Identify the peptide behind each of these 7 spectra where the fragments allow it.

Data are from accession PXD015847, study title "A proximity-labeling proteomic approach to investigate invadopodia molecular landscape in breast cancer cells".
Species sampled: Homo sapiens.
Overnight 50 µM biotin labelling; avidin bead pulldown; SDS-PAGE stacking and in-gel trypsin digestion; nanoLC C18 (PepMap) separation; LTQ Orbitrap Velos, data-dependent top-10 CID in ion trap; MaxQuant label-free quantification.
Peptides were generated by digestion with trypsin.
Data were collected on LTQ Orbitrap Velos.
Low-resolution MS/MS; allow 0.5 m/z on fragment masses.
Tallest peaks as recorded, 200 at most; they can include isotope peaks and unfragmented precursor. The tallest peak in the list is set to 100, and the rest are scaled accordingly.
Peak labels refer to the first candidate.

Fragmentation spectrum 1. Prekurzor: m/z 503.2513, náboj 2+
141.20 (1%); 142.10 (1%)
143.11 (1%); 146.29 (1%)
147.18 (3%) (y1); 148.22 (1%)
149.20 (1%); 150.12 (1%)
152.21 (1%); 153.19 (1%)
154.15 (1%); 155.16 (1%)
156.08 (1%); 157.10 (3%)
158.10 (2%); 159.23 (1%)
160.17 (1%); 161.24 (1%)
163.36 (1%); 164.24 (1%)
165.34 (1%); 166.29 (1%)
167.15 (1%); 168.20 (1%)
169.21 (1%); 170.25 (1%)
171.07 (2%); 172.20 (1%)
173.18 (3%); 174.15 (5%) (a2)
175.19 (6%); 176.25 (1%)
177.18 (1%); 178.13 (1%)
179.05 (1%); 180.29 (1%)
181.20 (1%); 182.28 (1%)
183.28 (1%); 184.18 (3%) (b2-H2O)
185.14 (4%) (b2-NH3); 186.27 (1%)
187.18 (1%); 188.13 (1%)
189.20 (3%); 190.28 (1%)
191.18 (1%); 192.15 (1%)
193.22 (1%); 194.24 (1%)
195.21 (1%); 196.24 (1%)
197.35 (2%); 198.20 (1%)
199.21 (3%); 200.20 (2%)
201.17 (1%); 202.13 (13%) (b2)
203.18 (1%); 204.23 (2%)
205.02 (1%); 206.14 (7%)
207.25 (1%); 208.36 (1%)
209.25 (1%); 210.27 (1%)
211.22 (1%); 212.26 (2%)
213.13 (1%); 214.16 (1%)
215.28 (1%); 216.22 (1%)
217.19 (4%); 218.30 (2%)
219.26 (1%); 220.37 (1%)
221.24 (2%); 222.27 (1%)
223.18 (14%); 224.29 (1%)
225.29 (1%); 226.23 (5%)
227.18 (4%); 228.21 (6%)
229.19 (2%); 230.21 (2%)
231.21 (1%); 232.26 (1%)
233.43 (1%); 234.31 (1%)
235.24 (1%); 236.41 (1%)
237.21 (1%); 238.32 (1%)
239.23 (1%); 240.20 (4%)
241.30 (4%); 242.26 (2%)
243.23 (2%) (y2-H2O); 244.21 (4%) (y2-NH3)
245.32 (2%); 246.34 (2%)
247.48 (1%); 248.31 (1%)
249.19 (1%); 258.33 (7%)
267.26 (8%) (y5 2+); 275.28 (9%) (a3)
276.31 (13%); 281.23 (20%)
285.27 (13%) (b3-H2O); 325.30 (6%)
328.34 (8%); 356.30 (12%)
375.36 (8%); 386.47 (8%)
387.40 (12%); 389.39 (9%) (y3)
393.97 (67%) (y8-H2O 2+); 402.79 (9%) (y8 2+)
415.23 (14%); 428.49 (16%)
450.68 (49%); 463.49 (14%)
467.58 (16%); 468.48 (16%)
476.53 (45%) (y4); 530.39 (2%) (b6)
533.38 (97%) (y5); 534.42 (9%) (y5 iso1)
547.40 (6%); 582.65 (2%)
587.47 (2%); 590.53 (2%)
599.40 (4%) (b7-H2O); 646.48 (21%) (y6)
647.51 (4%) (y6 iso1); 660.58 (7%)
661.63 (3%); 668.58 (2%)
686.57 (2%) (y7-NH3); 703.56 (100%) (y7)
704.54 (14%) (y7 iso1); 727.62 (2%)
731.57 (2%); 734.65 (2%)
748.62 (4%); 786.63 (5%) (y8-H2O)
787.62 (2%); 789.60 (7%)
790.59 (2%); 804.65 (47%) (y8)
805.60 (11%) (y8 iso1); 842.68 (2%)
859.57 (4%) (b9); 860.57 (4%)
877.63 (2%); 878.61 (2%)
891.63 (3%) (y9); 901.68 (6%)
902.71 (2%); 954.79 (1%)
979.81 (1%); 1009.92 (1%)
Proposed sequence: NSTGLGSQNK
Reliability: 99%
Also possible: none found
Modified residues: none
Cleavages seen: 8 of 9
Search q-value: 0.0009
From protein: Trinucleotide repeat-containing gene 6A protein (TNRC6A, Q8NDV7)

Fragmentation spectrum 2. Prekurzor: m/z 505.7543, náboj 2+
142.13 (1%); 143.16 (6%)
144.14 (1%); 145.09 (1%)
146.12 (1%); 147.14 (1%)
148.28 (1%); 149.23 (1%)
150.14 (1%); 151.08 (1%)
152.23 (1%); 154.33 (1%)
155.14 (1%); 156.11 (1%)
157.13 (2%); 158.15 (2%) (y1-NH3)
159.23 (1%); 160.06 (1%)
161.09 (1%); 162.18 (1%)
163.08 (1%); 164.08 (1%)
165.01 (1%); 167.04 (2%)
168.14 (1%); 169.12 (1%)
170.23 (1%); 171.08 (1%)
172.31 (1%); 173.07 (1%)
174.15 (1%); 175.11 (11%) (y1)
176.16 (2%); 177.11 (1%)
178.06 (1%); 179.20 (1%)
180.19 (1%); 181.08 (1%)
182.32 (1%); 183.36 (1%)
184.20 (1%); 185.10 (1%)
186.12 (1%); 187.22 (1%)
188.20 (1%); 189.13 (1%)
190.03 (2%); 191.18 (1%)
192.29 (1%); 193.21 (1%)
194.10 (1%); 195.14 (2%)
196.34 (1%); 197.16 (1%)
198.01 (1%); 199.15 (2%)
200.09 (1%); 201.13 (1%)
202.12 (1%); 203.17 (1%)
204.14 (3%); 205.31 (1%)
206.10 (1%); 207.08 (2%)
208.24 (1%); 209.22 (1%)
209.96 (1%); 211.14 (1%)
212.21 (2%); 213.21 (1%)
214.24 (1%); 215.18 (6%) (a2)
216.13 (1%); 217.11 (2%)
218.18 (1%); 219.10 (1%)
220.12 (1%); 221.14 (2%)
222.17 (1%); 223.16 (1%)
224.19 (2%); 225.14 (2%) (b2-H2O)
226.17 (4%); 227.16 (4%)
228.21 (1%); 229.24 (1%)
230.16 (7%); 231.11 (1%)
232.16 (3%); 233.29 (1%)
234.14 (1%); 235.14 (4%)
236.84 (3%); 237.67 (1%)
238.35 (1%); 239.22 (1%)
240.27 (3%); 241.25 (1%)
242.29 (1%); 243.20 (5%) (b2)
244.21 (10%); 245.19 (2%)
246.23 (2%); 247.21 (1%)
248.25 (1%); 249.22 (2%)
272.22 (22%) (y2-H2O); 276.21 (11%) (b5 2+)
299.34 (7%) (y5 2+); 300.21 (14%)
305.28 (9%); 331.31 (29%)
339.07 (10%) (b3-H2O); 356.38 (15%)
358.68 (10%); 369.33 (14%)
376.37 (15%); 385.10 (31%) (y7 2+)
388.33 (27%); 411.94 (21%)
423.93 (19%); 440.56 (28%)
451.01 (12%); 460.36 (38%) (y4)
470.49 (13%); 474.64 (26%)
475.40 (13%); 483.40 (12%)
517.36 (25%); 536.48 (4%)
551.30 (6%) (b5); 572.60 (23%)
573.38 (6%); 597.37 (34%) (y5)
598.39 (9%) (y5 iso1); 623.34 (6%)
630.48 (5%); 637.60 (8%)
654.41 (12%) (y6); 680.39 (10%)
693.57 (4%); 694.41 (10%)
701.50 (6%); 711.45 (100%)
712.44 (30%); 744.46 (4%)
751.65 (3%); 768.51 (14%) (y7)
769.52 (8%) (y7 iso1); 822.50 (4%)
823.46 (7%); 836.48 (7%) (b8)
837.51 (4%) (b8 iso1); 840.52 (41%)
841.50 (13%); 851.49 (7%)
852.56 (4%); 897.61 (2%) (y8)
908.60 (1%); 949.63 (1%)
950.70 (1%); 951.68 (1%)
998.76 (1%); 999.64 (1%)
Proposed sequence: LENGHGLDR
Reliability: 99%
Also possible: none found
Modified residues: none
Cleavages seen: 6 of 8
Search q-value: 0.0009
From protein: Protein piccolo (PCLO, Q9Y6V0)

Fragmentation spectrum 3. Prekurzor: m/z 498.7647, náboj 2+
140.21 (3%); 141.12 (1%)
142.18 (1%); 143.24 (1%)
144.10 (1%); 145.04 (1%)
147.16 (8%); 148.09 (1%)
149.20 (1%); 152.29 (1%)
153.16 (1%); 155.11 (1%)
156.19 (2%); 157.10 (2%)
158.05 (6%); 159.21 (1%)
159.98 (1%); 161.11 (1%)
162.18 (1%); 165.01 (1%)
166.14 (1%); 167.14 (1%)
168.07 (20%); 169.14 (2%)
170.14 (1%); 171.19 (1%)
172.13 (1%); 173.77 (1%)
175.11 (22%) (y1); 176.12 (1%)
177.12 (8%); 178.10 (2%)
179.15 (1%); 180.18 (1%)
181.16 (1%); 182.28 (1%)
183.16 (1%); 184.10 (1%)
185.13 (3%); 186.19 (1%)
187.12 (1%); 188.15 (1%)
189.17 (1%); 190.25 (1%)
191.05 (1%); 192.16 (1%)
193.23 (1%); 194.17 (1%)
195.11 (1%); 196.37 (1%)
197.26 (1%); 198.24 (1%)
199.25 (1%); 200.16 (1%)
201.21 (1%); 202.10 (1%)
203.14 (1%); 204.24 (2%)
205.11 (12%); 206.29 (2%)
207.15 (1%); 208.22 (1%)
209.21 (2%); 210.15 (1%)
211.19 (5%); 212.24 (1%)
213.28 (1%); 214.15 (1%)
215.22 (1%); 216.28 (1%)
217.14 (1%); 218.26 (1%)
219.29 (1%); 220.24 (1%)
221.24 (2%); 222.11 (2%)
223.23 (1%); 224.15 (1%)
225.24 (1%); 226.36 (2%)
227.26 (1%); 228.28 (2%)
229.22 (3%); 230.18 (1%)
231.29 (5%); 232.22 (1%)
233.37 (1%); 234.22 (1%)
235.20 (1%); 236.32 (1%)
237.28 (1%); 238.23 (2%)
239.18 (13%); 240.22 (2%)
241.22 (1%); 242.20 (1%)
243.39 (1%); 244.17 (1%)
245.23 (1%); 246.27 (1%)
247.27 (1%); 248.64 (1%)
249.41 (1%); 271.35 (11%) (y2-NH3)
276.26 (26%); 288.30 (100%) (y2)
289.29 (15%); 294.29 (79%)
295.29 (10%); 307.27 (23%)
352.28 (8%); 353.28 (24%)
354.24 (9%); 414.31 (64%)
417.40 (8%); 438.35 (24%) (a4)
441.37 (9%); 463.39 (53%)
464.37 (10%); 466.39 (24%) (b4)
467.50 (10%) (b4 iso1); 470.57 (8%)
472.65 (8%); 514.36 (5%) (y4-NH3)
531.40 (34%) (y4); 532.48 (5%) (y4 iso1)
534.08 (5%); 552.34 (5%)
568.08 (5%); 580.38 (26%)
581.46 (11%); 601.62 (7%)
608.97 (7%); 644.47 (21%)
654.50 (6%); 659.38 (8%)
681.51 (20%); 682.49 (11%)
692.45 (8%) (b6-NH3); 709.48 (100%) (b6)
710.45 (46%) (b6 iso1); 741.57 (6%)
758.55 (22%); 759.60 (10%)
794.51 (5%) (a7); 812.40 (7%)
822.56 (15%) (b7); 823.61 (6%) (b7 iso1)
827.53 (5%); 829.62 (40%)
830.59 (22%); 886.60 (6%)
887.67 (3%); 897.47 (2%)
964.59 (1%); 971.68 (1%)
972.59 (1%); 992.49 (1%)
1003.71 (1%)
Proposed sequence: VHNDDKLR
Reliability: 85%
Also possible: none found
Modified residues: none
Cleavages seen: 3 of 7
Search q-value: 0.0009
From protein: Glutathione S-transferase C-terminal domain-containing protein (GSTCD, Q8NEC7)

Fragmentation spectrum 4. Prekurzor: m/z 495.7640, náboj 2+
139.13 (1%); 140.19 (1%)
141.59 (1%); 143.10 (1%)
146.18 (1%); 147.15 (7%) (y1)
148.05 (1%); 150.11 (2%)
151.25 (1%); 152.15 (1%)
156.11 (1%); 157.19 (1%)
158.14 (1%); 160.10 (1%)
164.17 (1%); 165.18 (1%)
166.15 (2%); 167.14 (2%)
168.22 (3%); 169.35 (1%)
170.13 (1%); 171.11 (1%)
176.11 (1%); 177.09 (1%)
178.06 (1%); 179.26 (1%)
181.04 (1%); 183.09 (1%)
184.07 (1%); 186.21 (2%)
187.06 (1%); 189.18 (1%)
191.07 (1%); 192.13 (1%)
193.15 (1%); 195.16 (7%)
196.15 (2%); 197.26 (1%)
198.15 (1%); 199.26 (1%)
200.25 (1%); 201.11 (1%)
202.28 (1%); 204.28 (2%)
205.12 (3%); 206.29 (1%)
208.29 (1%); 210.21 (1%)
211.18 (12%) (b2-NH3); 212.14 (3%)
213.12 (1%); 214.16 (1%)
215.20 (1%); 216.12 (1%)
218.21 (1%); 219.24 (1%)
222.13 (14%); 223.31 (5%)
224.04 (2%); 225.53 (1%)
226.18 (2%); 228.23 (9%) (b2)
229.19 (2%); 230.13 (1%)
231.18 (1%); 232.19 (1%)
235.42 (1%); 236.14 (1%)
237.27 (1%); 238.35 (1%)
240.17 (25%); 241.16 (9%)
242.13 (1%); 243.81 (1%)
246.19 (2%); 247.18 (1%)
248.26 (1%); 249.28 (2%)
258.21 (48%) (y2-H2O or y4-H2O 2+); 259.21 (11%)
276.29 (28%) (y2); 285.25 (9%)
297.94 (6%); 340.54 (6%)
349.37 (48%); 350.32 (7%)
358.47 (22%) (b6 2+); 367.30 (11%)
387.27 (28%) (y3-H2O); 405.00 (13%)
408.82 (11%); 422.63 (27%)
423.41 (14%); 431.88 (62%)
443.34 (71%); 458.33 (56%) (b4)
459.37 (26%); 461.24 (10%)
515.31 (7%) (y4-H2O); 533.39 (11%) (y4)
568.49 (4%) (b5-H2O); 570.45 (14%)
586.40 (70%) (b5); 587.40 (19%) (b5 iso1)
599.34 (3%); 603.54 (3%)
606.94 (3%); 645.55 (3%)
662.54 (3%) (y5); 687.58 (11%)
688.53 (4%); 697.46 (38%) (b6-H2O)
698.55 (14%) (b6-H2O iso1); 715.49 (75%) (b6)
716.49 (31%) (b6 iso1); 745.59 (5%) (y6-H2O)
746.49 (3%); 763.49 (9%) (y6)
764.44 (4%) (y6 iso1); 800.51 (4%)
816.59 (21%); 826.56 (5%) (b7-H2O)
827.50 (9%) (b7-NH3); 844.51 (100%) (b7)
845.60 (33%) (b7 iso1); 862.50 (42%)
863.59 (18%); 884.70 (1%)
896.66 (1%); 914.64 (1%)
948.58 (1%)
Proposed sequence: ARTEKEEK
Reliability: 99%
Also possible: none found
Modified residues: none
Cleavages seen: 6 of 7
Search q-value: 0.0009
From protein: Protein LSM12 (LSM12, Q3MHD2)

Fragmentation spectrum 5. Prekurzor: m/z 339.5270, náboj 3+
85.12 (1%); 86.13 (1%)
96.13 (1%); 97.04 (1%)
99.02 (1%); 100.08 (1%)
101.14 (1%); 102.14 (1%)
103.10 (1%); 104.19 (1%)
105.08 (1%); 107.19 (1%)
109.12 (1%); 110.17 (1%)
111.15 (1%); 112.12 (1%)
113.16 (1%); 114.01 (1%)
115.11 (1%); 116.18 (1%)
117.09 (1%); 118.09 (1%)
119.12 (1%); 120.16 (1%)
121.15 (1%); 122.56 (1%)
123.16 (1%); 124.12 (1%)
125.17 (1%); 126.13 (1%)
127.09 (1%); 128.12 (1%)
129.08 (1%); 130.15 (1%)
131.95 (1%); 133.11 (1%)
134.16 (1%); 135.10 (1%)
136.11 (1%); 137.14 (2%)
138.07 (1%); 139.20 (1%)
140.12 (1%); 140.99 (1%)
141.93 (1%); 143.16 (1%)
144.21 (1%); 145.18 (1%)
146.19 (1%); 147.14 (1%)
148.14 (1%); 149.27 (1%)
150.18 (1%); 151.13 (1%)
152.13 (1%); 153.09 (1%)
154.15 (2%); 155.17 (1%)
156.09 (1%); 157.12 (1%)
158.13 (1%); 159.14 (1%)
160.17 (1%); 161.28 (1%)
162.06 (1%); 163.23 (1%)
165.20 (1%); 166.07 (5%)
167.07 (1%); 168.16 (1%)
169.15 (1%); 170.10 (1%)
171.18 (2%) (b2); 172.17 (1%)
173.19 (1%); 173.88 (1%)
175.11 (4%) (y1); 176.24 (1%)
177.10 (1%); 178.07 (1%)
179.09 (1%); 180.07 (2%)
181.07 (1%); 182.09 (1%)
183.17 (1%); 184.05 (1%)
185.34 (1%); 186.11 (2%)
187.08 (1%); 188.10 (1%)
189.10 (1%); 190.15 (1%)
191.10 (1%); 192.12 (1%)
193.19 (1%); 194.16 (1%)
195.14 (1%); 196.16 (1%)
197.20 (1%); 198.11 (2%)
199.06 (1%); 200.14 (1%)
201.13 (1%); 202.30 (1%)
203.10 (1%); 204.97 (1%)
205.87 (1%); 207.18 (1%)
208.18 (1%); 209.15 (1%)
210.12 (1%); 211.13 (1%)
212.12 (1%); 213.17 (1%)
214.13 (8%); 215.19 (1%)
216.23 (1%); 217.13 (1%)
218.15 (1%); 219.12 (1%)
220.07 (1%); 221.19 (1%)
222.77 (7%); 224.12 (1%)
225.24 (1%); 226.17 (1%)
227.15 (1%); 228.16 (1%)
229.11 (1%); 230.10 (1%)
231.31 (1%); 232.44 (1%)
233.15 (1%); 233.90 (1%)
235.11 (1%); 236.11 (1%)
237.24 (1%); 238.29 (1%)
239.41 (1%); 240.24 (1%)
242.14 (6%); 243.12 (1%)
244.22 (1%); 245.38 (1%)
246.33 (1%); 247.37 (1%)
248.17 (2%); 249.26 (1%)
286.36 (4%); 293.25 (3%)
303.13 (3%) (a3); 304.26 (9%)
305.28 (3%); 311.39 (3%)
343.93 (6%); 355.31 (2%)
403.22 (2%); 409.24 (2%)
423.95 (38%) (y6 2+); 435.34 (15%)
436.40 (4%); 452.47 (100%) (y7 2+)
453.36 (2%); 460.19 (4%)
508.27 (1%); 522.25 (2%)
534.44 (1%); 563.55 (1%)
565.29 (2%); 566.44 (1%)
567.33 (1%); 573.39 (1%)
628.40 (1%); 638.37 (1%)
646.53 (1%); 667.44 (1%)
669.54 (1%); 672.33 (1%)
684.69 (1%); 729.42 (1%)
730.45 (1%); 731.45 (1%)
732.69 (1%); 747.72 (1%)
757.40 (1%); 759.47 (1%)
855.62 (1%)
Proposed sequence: LGC[Carbamidomethyl]LEIRR
Reliability: 98%
Also possible: none found
Modified residues: carbamidomethylation on C3
Cleavages seen: 3 of 7
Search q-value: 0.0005

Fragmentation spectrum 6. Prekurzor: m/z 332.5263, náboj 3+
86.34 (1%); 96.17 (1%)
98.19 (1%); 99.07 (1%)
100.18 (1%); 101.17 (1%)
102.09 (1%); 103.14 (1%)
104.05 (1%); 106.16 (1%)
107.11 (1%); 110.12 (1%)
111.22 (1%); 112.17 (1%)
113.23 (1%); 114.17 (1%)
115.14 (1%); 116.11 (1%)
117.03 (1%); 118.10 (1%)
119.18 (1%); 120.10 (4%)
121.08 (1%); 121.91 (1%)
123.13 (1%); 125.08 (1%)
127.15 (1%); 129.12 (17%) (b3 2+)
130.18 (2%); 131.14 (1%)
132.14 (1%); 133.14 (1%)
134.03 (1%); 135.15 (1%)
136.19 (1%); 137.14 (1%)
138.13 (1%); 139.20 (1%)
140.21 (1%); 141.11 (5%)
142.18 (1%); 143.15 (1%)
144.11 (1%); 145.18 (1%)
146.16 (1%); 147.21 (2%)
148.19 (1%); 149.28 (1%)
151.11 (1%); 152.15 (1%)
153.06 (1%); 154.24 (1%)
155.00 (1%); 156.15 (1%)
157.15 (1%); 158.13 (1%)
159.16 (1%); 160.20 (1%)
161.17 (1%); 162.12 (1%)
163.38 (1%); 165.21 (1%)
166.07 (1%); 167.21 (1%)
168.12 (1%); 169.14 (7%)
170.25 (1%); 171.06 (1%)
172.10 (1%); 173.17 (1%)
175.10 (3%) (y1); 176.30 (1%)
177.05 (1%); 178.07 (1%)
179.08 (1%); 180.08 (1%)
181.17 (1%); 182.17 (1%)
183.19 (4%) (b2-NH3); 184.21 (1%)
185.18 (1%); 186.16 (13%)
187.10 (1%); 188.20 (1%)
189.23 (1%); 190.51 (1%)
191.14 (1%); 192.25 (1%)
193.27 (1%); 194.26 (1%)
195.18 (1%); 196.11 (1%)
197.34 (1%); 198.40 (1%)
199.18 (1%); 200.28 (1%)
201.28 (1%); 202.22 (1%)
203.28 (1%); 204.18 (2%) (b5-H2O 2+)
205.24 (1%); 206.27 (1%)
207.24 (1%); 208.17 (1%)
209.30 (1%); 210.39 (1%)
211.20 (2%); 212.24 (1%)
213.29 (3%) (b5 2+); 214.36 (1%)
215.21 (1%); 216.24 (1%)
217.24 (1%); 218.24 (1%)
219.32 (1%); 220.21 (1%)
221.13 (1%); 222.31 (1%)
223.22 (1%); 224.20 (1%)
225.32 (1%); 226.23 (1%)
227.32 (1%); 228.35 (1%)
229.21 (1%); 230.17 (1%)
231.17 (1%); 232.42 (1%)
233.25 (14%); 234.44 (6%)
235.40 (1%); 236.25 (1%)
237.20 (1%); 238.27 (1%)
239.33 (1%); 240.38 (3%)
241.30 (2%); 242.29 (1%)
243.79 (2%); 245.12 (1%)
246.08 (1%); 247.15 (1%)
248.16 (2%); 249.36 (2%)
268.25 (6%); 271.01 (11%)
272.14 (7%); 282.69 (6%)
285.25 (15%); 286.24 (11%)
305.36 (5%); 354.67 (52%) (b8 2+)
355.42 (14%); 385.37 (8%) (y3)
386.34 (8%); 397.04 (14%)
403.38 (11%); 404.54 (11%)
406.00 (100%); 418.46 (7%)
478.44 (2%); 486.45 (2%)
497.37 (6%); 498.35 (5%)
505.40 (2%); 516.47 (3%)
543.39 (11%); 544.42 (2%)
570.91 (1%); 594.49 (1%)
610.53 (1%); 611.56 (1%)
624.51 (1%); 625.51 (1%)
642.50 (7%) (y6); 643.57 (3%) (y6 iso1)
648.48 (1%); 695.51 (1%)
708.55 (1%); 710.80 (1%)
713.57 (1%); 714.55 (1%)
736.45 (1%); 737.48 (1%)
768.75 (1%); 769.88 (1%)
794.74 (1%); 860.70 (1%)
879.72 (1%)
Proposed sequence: QAGPASVPLR
Reliability: 60%
Also possible: none found

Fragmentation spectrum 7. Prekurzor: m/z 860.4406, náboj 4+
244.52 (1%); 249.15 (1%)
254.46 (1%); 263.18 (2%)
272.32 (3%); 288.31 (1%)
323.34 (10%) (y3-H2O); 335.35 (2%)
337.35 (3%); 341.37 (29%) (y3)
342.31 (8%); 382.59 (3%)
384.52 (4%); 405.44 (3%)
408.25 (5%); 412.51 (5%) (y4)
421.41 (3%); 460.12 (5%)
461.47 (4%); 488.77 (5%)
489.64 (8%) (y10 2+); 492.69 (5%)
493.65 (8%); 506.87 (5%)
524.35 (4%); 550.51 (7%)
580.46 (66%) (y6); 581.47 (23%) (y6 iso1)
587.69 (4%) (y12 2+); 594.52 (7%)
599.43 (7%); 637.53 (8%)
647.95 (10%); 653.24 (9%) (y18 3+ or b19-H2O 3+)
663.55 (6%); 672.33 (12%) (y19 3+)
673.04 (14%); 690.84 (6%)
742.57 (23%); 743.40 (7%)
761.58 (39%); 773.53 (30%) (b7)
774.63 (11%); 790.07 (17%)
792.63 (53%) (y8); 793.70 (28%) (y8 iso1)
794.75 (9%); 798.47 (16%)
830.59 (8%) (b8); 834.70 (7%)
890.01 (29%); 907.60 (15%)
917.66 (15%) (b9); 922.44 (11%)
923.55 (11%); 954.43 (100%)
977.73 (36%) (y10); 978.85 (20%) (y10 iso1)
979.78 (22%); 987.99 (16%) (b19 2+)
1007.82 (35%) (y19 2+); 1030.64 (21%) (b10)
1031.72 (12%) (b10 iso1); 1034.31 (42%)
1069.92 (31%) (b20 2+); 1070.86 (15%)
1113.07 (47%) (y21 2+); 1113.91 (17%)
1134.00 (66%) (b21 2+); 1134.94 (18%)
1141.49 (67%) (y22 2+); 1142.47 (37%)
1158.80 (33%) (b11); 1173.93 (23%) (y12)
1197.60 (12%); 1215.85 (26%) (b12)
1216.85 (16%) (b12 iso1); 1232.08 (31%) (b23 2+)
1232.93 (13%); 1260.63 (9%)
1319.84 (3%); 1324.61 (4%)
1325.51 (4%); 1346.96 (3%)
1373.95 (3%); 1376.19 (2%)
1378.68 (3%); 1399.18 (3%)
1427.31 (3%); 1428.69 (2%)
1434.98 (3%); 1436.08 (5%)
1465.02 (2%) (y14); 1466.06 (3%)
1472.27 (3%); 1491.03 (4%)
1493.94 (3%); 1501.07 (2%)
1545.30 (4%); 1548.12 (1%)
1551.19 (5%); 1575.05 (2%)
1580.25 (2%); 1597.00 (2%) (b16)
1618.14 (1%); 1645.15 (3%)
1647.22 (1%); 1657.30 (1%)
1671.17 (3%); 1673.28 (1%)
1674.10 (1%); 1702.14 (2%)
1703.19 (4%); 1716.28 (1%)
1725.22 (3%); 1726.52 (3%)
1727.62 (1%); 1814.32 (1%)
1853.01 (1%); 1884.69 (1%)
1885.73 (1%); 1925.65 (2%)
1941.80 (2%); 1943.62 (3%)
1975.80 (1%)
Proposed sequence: GSIDREDGSLQGPIGNQHIYQPVGKPDPAAPPK
Reliability: 98%
Also possible: none found
Modified residues: none
Cleavages seen: 16 of 32
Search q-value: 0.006
From protein: Focal adhesion kinase 1 (PTK2, Q05397)